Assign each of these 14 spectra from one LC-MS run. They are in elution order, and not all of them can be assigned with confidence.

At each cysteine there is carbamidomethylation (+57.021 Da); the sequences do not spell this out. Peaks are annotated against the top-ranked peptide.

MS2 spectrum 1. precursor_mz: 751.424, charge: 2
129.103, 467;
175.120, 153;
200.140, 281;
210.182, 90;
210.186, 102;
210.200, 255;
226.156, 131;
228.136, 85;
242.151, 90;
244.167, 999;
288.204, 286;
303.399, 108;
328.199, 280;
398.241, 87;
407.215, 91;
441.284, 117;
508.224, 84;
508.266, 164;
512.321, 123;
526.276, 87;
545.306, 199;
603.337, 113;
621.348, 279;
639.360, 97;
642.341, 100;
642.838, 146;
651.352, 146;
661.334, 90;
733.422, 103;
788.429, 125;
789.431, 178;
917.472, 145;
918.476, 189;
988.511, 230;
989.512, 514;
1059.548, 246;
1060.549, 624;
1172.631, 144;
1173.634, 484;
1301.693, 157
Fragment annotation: 1060.549 -> y9 iso1; 989.512 -> y8 iso1; 1173.634 -> y10 iso1; 288.204 -> y2; 200.140 -> b2; 328.199 -> b3; 1059.548 -> y9; 988.511 -> y8; 545.306 -> y4; 918.476 -> y7 iso1; 789.431 -> y6 iso1; 175.120 -> y1; 642.838 -> y11-NH3²⁺ iso1; 917.472 -> y7; 1172.631 -> y10; 788.429 -> y6; 512.321 -> b5; 441.284 -> b4; 642.341 -> y11-NH3²⁺
Proposed peptide: AKQLAAEKDQEIR isolated at M+2, probable, 90%
Monoisotopic mass: 1498.8104 Da; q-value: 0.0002; Protein: Electron transfer flavoprotein-ubiquinone oxidoreductase (Etf-QO, Q7JWF1)

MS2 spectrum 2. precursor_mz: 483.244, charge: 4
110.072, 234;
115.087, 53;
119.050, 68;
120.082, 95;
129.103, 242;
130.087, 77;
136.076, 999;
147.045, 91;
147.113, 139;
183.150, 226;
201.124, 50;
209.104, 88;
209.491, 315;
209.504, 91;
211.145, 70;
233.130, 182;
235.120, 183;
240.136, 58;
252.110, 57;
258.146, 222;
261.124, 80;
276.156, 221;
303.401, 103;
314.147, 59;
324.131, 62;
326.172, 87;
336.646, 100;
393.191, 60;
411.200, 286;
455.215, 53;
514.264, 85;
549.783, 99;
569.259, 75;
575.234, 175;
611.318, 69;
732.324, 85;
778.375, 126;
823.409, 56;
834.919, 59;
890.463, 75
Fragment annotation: 136.076 -> immonium Y; 129.103 -> y1-H2O; 110.072 -> immonium H; 183.150 -> int(PL-CO); 258.146 -> y2-H2O; 276.156 -> y2; 233.130 -> a2; 147.113 -> y1; 778.375 -> y13²⁺; 549.783 -> y9²⁺; 209.104 -> int(AH); 326.172 -> int(PLD); 514.264 -> y8²⁺; 732.324 -> b6; 261.124 -> b2; 130.087 -> y1-NH3; 569.259 -> int(PLDEN); 890.463 -> y7; 211.145 -> int(PL); 834.919 -> y14²⁺; 252.110 -> int(HN); 455.215 -> int(PLDE)
Proposed peptide: YPLDENVAHNKKEDEK isolated at M+1, confident, 99%
Monoisotopic mass: 1927.9276 Da; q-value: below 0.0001

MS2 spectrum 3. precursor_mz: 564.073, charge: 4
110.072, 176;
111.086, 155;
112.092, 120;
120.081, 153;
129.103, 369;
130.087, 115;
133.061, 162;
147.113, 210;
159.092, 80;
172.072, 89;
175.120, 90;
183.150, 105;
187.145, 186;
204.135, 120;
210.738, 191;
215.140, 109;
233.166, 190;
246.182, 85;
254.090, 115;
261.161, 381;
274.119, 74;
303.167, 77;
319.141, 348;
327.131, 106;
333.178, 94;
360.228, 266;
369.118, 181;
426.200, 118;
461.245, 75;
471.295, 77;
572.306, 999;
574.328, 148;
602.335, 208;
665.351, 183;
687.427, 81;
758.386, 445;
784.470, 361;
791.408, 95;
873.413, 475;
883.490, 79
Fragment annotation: 784.470 -> y7; 602.335 -> y11²⁺; 110.072 -> immonium H; 574.328 -> y5; 791.408 -> b7-NH3; 175.120 -> y1; 687.427 -> y6; 461.245 -> y4
Proposed peptide: QPRPVTEKLPANHPLLTGQR isolated at M+1, probable, 90%
Monoisotopic mass: 2251.2549 Da; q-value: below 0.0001; Protein: V-type proton ATPase catalytic subunit A isoform 2 (Vha68-2, Q27331)

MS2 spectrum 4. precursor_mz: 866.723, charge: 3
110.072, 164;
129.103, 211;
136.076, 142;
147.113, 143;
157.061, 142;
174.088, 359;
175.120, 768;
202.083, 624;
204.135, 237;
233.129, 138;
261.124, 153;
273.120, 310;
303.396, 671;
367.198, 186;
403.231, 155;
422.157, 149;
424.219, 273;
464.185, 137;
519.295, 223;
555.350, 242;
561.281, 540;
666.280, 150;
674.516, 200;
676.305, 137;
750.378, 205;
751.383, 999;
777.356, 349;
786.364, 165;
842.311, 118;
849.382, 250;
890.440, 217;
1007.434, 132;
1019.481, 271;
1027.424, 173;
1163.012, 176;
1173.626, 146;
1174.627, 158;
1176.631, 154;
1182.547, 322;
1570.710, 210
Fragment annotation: 202.083 -> b2; 561.281 -> y5; 174.088 -> a2; 777.356 -> y7; 1182.547 -> y10; 273.120 -> b3; 424.219 -> y4; 1019.481 -> y9; 204.135 -> y2; 890.440 -> y8; 129.103 -> y1-H2O; 1570.710 -> y13; 367.198 -> y3; 1163.012 -> y20²⁺; 1027.424 -> b10; 110.072 -> immonium H; 261.124 -> int(PY); 147.113 -> y1; 136.076 -> immonium Y; 233.129 -> int(PY-CO); 676.305 -> y6; 842.311 -> b8
Proposed peptide: NSAGMDEHGKPYQYEITDHGYGK isolated at M+1, confident, 99%
Monoisotopic mass: 2596.1289 Da; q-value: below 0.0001

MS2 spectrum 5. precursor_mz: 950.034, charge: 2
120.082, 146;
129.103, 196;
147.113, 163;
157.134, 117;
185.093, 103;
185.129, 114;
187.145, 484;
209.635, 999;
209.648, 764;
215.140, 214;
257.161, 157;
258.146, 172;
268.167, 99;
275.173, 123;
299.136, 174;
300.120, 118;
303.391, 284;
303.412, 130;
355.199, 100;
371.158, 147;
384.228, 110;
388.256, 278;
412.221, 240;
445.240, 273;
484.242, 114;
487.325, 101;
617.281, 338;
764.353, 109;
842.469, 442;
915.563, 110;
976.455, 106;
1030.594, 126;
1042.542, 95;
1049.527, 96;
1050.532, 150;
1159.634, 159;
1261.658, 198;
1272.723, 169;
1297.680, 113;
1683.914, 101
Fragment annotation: 187.145 -> a2; 842.469 -> y15²⁺; 388.256 -> y3; 412.221 -> int(IPSN); 215.140 -> b2; 129.103 -> y1-H2O; 299.136 -> int(PSN); 258.146 -> y2-NH3; 1272.723 -> y11; 147.113 -> y1; 1159.634 -> y10; 257.161 -> y2-H2O; 1030.594 -> y9; 275.173 -> y2; 915.563 -> y8; 487.325 -> y4
Proposed peptide: TIPSNLLEDKQTAVLQK isolated at M+1, probable, 90%
Monoisotopic mass: 1897.0520 Da; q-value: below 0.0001; Protein: RE40412p (Dmel\CG3420, Q8SYQ8)

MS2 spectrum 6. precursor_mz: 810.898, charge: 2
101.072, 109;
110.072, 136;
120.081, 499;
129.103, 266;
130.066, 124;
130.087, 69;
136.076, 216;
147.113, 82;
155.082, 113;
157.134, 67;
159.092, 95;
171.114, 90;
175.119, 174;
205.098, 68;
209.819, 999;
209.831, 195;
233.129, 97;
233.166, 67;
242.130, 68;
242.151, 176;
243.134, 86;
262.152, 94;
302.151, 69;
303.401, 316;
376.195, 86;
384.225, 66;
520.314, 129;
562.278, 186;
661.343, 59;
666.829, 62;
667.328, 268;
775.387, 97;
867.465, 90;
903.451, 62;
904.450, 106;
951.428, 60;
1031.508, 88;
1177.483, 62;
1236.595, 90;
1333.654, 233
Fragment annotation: 120.081 -> immonium F; 667.328 -> y11²⁺ iso1; 562.278 -> y4; 175.119 -> y1; 101.072 -> immonium Q; 904.450 -> y7 iso1; 775.387 -> y6; 159.092 -> immonium W; 262.152 -> y2; 1031.508 -> y8; 376.195 -> y3; 302.151 -> int(PGF); 666.829 -> y11²⁺; 903.451 -> y7; 661.343 -> y5
Proposed peptide: WTPGFQQNVWNSR isolated at M+1, confident, 99%
Monoisotopic mass: 1618.7641 Da; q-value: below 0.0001

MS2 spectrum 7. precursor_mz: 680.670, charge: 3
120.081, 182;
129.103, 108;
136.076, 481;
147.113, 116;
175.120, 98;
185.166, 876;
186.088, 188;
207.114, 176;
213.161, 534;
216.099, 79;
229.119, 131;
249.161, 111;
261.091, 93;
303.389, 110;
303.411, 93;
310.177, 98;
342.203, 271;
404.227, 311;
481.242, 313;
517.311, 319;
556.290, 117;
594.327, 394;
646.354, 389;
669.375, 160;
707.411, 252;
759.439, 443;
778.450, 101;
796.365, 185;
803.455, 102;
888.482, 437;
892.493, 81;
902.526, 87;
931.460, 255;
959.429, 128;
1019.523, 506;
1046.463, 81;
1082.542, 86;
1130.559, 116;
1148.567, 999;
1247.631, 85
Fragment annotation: 136.076 -> immonium Y; 594.327 -> y5; 481.242 -> y4; 707.411 -> y6; 796.365 -> b6; 120.081 -> immonium F; 207.114 -> a2; 959.429 -> b7; 147.113 -> y1; 129.103 -> y1-H2O; 778.450 -> y7; 310.177 -> y2; 1046.463 -> b8; 892.493 -> y8
Proposed peptide: SFFREEYSTNALIGNYK isolated at M+1, confident, 99%
Monoisotopic mass: 2037.9796 Da; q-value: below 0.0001; Protein: 3-hydroxyisobutyryl-CoA hydrolase, mitochondrial (Hibch, Q86BP1)

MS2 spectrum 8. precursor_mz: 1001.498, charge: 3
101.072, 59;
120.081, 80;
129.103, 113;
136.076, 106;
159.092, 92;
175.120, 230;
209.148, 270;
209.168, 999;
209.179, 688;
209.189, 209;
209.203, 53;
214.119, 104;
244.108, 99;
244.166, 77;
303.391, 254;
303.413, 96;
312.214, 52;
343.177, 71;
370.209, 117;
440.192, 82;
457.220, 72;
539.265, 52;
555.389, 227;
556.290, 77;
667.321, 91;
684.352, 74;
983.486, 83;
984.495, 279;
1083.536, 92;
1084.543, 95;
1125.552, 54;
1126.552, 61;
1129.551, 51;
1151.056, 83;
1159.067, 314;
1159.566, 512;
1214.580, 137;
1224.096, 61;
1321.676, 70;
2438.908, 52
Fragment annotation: 1159.566 -> y21²⁺ iso1; 1159.067 -> y21²⁺; 175.120 -> y1; 1214.580 -> y22-NH3²⁺; 370.209 -> int(GVNV); 136.076 -> immonium Y; 244.108 -> b2; 159.092 -> immonium W; 667.321 -> b6-NH3; 440.192 -> b4-NH3; 556.290 -> b5; 684.352 -> b6; 457.220 -> b4; 343.177 -> b3; 101.072 -> immonium Q; 539.265 -> b5-NH3
Proposed peptide: WGVNVQPYSGSPANLAVYTGVCRPHDR isolated at M+2, possible, 60%

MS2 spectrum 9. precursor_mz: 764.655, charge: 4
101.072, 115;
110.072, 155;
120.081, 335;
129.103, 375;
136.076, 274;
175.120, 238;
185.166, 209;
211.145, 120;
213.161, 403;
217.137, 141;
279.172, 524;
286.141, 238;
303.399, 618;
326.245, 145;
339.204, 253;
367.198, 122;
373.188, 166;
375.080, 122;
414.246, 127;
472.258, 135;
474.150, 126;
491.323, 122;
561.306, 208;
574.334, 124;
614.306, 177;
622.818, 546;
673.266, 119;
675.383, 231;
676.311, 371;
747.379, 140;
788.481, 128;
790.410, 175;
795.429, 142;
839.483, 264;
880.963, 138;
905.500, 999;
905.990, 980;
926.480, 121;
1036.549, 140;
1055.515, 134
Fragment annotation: 622.818 -> y11²⁺; 175.120 -> y1; 675.383 -> y6; 614.306 -> y11-NH3²⁺; 790.410 -> y7; 414.246 -> int(SGIR); 574.334 -> y5; 101.072 -> immonium Q
Proposed peptide: RGDVLSAWSGIRPLVSDPNKDDTQSLAR isolated at M+2, possible, 60%

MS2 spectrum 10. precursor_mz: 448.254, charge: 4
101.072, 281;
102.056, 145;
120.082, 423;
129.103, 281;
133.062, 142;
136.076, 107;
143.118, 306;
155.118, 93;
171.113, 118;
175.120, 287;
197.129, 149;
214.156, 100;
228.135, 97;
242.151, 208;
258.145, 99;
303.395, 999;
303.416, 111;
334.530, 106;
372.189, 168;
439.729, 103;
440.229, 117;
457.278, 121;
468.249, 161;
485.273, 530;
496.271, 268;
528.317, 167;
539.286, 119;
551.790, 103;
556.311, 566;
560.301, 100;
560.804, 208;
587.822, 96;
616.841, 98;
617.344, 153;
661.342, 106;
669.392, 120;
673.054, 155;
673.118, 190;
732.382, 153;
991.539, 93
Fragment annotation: 556.311 -> b5; 485.273 -> b4; 120.082 -> immonium F; 175.120 -> y1; 101.072 -> immonium Q; 496.271 -> y8²⁺; 560.804 -> y9²⁺ iso1; 242.151 -> int(LQ); 372.189 -> b3; 528.317 -> a5; 468.249 -> b4-NH3; 617.344 -> y10²⁺ iso1; 732.382 -> y6-NH3; 102.056 -> immonium E; 457.278 -> a4; 669.392 -> b6; 539.286 -> b5-NH3; 440.229 -> y7²⁺ iso1; 661.342 -> y5-NH3; 439.729 -> y7²⁺; 551.790 -> y9-NH3²⁺; 214.156 -> int(LQ-CO); 560.301 -> y9²⁺; 258.145 -> b2; 616.841 -> y10²⁺; 228.135 -> int(NI); 991.539 -> y8
Proposed peptide: KENIALQLEAAFRER isolated at M+2, confident, 99%
Monoisotopic mass: 1786.9690 Da; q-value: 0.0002; Protein: ATP synthase subunit b, mitochondrial (ATPsynB, Q94516)

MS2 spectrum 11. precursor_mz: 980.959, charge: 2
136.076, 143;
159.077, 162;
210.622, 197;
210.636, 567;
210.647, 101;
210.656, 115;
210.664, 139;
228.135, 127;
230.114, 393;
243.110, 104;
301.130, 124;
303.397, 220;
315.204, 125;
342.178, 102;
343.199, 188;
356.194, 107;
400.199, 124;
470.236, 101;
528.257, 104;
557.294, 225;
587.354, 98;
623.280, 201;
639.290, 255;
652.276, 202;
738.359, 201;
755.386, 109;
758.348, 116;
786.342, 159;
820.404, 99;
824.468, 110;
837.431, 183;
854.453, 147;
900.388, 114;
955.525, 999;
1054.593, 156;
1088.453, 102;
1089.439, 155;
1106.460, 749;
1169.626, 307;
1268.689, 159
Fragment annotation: 1106.460 -> y12; 639.290 -> b5-NH3; 652.276 -> y6; 738.359 -> b6-NH3; 837.431 -> b7-NH3; 1089.439 -> y12-NH3; 854.453 -> b7; 136.076 -> immonium Y; 400.199 -> int(NWV); 755.386 -> b6; 356.194 -> b3; 528.257 -> int(NINW); 243.110 -> b2; 1088.453 -> y12-H2O; 342.178 -> int(NIN); 470.236 -> b4
Proposed peptide: QNINWVVPEGGGGPAYNGM isolated at M+1, probable, 90%
Monoisotopic mass: 1958.8945 Da; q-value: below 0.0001; Protein: Electron transfer flavoprotein-ubiquinone oxidoreductase (Etf-QO, Q7JWF1)

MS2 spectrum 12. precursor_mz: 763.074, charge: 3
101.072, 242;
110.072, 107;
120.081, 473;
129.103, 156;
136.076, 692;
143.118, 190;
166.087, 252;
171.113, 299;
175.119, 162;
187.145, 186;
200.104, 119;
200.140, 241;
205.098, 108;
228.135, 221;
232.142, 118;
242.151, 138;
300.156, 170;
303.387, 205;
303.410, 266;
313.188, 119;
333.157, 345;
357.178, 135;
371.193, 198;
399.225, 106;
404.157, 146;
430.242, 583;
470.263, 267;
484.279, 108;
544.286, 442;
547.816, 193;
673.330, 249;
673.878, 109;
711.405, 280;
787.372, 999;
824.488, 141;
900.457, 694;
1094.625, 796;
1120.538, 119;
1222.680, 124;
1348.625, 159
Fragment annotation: 787.372 -> y7; 900.457 -> y8; 136.076 -> immonium Y; 430.242 -> y4; 544.286 -> y5; 171.113 -> b2; 711.405 -> b7; 470.263 -> b5; 673.330 -> y6; 101.072 -> immonium Q; 200.140 -> int(IN-CO); 228.135 -> int(IN); 371.193 -> int(ALDA); 143.118 -> a2; 300.156 -> int(ALD); 175.119 -> y1; 1348.625 -> y13; 824.488 -> b8; 242.151 -> int(IQ); 357.178 -> int(INE); 1222.680 -> b13; 1120.538 -> y10; 313.188 -> int(AIQ); 232.142 -> y2; 399.225 -> b4
Proposed peptide: VALDAIQILGGNGYINENPTGR isolated at M+2, confident, 99%
Monoisotopic mass: 2284.1812 Da; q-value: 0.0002; Protein: Isovaleryl-CoA dehydrogenase, mitochondrial (Ivd, Q9VSL9)

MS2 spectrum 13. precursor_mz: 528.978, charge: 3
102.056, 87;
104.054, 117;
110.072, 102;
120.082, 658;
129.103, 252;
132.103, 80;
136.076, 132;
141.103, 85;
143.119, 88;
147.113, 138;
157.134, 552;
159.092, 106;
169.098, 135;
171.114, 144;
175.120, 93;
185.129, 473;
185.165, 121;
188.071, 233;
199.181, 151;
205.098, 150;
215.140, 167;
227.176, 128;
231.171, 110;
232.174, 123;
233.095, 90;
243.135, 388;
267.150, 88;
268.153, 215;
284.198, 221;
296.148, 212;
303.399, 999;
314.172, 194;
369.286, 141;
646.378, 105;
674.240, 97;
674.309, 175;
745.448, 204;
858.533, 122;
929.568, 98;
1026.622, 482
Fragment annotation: 157.134 -> a2; 1026.622 -> y9; 185.129 -> b2; 129.103 -> y1-H2O; 284.198 -> int(AIV); 745.448 -> y6; 314.172 -> int(ALE); 147.113 -> y1; 858.533 -> y7; 104.054 -> immonium M; 646.378 -> y5; 929.568 -> y8; 102.056 -> immonium E
Proposed peptide: IALEMPAIVEELKK isolated at M+1, confident, 99%
Monoisotopic mass: 1582.9004 Da; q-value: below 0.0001; Protein: LD38503p (Dmel\CG4942, Q9VST8)

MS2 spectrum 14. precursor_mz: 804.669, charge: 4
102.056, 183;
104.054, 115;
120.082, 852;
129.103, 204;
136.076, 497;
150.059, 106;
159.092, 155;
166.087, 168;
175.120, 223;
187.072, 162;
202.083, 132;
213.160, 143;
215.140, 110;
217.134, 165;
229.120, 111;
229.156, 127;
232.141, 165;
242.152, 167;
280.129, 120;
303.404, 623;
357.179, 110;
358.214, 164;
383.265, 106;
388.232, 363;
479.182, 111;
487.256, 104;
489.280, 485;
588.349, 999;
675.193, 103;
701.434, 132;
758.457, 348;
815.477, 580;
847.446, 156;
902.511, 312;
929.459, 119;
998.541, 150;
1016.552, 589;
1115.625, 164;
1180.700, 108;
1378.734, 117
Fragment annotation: 588.349 -> y6; 120.082 -> immonium F; 1016.552 -> y11; 815.477 -> y9; 136.076 -> immonium Y; 489.280 -> y5; 388.232 -> y4; 758.457 -> y8; 902.511 -> y10; 175.120 -> y1; 102.056 -> immonium E; 242.152 -> int(LAG); 232.141 -> y2; 358.214 -> int(PFL); 1115.625 -> y12; 187.072 -> int(GE); 998.541 -> y11-H2O; 213.160 -> int(IV); 701.434 -> y7; 202.083 -> int(NS); 479.182 -> int(YGEE); 229.120 -> int(EV); 487.256 -> int(PFLE)
Proposed peptide: GSPFLELSALAGHELYGEEVVNSGGIVTGVGR isolated at M+1, probable, 90%
Monoisotopic mass: 3213.6306 Da; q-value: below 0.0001; Protein: Probable methylcrotonoyl-CoA carboxylase beta chain, mitochondrial (Mccc2, Q9V9A7)

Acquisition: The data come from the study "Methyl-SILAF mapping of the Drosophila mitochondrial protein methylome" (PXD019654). Derived from Drosophila melanogaster. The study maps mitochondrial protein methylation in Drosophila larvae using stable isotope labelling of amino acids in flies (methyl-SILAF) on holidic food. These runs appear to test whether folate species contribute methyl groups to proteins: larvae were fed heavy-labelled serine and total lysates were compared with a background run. The protease here was trypsin. The data were collected using HCD fragmentation.